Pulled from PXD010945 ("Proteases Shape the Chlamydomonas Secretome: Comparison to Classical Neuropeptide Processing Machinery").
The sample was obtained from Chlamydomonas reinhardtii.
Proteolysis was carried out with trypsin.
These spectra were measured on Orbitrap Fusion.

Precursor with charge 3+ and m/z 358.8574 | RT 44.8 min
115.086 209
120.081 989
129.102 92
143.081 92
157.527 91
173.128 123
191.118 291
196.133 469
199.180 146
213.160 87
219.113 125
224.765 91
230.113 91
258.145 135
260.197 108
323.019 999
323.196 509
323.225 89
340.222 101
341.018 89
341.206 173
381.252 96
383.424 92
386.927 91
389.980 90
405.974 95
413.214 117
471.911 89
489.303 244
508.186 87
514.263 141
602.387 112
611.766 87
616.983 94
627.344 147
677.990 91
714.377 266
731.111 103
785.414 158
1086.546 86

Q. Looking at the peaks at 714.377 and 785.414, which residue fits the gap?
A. The peaks are 71.037 apart, matching alanine (A) with residue mass 71.037.

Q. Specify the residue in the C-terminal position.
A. Lysine, i.e. K.

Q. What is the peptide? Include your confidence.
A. AAFASLTHEK, confident

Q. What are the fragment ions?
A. immonium F = 120.081 | y6 = 714.377 | a2 = 115.086 | y7 = 785.414 | y5 = 627.344 | y4 = 514.263 | y2-18 = 258.145 | y3 = 413.214 | b2 = 143.081 | y1-18 = 129.102

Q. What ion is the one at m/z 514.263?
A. For m/z 514.263, the assignment is y4: the last 4 residues (THEK), charge 1+.